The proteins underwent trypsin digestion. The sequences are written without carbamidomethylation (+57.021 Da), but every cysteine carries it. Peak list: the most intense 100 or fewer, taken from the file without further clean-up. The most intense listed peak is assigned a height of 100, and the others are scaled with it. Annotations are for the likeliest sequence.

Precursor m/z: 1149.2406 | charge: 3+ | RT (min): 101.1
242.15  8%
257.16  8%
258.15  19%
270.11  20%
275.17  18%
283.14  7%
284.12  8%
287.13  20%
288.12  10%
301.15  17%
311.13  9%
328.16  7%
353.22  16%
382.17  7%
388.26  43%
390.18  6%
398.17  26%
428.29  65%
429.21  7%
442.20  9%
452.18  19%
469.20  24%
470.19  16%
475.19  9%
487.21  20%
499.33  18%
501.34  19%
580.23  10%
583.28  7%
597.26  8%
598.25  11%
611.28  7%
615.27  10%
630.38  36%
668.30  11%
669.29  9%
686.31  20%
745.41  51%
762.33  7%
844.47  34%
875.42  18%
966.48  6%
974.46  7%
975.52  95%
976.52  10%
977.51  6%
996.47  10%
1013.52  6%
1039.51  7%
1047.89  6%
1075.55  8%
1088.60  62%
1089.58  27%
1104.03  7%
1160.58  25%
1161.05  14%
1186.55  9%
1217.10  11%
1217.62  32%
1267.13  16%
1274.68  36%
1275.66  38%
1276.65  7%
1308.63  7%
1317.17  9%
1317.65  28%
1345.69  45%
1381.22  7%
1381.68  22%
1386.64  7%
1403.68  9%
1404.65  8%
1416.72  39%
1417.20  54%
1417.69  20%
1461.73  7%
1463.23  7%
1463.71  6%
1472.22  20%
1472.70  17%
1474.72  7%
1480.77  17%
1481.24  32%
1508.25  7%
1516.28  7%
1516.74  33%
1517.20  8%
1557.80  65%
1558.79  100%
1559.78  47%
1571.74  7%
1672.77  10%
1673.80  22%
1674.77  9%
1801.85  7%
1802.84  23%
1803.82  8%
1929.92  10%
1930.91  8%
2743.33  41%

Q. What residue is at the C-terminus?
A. Lysine, symbol K.

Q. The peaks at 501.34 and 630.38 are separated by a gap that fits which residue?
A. Subtraction gives 129.04, which matches the residue mass of glutamate (E) (129.04).

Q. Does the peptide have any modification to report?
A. Modifications to report: none.

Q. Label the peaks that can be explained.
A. 1558.79 y13 13C | 975.52 y8 | 1557.80 y13 | 1088.60 y9 | 745.41 y6 | 1345.69 y11 | 388.26 y3 | 2743.33 y23-NH3 | 1274.68 y10 | 630.38 y5 | 844.47 y7 | 1516.74 b14 | 398.17 b4-H2O | 469.20 b5-H2O | 686.31 b7 | 487.21 b5 | 270.11 b3-H2O | 501.34 y4 | 258.15 y2-NH3 | 275.17 y2 | 301.15 internal-TQA | 470.19 b5-NH3 | 598.25 b6-NH3 | 668.30 b7-H2O | 996.47 b10-H2O | 615.27 b6 | 976.52 y8 13C | 288.12 b3 | 669.29 b7-NH3 | 242.15 internal-LQ | 284.12 internal-PDA | 597.26 b6-H2O | 257.16 y2-H2O | 429.21 internal-TQAQ | 328.16 internal-QAQ | 583.28 internal-PDAWL | 283.14 internal-TQA-H2O | 1801.85 y15 | 390.18 internal-NQF

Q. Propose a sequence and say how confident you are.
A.
- GETQAQAQTVLNQFKEDPDAWLMVDEILQK, confident, 99%